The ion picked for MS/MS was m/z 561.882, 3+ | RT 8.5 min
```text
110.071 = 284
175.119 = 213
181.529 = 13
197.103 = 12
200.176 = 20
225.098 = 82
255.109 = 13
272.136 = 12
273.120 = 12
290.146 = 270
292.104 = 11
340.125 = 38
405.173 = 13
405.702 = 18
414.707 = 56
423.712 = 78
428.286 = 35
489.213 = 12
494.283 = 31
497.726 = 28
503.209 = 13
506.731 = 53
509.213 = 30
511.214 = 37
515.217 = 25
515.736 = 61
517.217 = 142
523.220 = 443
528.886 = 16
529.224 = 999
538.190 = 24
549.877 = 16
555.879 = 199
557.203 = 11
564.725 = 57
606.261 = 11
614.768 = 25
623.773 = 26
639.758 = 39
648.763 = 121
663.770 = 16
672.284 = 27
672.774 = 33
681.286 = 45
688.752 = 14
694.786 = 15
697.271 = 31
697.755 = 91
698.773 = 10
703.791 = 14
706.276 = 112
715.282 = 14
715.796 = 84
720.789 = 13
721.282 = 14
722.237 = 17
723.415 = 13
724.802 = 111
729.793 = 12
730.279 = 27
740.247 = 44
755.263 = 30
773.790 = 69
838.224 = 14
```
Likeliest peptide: HSDTDS(ph)DRREDDR
Est. probability: 98%
PTMs: phosphorylation on S6; Monoisotopic mass: 1682.6282 Da; Cleavages seen: 8 of 12; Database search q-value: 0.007; Protein match: Translocation protein SEC62 (SEC62, Q99442); Location: 340-352; Protein's organism: Homo sapiens; Residues whose order the peaks leave open: T4-D5, S6-D7, R8-E10
Ions assigned: 110.071 -> immonium H | 175.119 -> y1 | 197.103 -> a2 | 225.098 -> b2 | 272.136 -> y2-H2O | 273.120 -> y2-NH3 | 290.146 -> y2 | 340.125 -> b3 | 405.173 -> y3 | 414.707 -> y6-H2O 2+ | 423.712 -> y6 2+ | 515.736 -> y8-H3PO4 2+ | 529.224 -> prec-H3PO4 3+ | 538.190 -> b5-H2O | 555.879 -> prec-H2O 3+ | 564.725 -> y8 2+ | 623.773 -> y10-H3PO4 2+ | 648.763 -> b11-H3PO4 2+ | 681.286 -> y11-H3PO4 2+ | 688.752 -> b11-H2O 2+ | 697.755 -> b11 2+ | 706.276 -> b12-H3PO4 2+ | 724.802 -> y12-H3PO4 2+ | 730.279 -> y11 2+ | 740.247 -> b7-H3PO4 | 755.263 -> b12 2+ | 773.790 -> y12 2+ | 838.224 -> b7

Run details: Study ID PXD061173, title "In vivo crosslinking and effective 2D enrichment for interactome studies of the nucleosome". Sample source (organism): Homo sapiens. K562 cells crosslinked with 2 mM DSBSO, FASP LysC/trypsin digestion, DBCO magnetic bead affinity enrichment, SEC fractionation; Aurora 25 cm C18 nanoLC, Orbitrap Eclipse with FAIMS, positive-mode DDA Top10 with stepped HCD. Sample conditions: strain: K562; material: whole cells; treatment: in vivo crosslinking with DSBSO; dose: 2 mM DSBSO; extract: DBCO bead affinity enrichment of crosslinked peptides, size exclusion fractionation; fraction: SEC fraction 9. Enzyme used for proteolysis: trypsin. For these measurements the instrument was Orbitrap Eclipse and fragmentation was done by HCD.